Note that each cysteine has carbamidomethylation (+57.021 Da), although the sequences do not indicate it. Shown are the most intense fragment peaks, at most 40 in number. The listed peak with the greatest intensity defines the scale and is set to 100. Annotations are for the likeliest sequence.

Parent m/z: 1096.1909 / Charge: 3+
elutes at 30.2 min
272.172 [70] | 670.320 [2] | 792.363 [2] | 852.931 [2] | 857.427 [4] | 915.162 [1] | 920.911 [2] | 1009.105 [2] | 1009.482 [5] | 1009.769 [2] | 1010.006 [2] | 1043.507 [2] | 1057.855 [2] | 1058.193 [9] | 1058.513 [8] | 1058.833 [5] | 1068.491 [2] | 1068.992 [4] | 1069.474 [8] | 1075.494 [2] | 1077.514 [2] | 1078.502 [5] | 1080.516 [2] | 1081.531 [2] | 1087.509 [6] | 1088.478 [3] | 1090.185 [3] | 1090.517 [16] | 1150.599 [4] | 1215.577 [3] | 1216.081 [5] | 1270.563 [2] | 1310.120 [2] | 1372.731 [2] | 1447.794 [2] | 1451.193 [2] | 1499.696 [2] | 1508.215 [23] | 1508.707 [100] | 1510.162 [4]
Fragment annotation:
272.17  y2 +PR
670.32  y6
1270.56  y14
1068.99  y23++
1215.58  y26++ +PPV
1057.86  y32+++
857.43  b7
1150.60  b10 +PPV
1447.79  b13 +PLS
852.93  b15++ +PC
1508.22  b31++
1499.70  b31-NH3++
1090.19  precursor-H2O+++
1090.52  precursor-NH3+++
1216.08  y26++ 13C
Ranked matches:
- DRLPSCKPPVPLSPCPGGTPAGSSGGSPGEDPR	60%
- other	40%

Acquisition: Experimental condition: run type: standard. Fragmented using HCD. These are synthetic peptides, not a digest.